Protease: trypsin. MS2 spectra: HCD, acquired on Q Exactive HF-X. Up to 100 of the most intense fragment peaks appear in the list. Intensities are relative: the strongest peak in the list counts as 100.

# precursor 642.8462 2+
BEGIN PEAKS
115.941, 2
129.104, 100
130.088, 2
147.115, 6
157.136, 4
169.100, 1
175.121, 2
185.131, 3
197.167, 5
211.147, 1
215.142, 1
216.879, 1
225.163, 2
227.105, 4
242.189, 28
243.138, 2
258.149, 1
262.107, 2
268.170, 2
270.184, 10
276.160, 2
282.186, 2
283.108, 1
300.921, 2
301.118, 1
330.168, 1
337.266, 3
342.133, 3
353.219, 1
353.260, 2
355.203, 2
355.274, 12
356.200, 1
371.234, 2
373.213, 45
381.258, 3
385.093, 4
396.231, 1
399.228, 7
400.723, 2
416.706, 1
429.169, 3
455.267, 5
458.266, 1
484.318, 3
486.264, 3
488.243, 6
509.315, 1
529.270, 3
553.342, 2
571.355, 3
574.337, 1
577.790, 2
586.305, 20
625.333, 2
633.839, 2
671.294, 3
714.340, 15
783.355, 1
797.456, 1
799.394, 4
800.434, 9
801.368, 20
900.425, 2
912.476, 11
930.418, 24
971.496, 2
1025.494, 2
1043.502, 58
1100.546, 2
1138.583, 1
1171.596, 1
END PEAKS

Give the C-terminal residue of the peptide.
Lysine (K)

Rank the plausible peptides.
1. IKIESPEDPEK (secure, 99%)

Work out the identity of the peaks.
y(1)-H2O+	129.104
y(1)-NH3+	130.088
y(1)+	147.115
internal IE-CO	215.142
b(2)-NH3+	225.163
internal PE	227.105
b(2)+	242.189
internal IE	243.138
y(2)-H2O+	258.149
y(2)+	276.160
internal IES	330.168
b(3)-H2O+	337.266
internal PED	342.133
y(3)-H2O+	355.203
b(3)+	355.274
internal KIE	371.234
y(3)+	373.213
b(7)++	399.228
internal SPED	429.169
internal KIES	458.266
b(4)+	484.318
y(4)+	488.243
b(5)-H2O+	553.342
b(5)+	571.355
y(10)-NH3++	577.790
y(10)++	586.305
precursor-H2O++	633.839
y(6)+	714.340
y(7)-H2O+	783.355
b(7)+	797.456
y(7)+	801.368
b(8)+	912.476
y(8)+	930.418
y(9)-H2O+	1025.494
y(9)+	1043.502
b(10)+	1138.583
y(10)+	1171.596

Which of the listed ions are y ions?
y1, y2, y3, y4, y6, y7, y8, y9 and y10.

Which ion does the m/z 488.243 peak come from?
m/z 488.243 is labelled y(4)+, which refers to the last 4 residues (DPEK), charge 1+.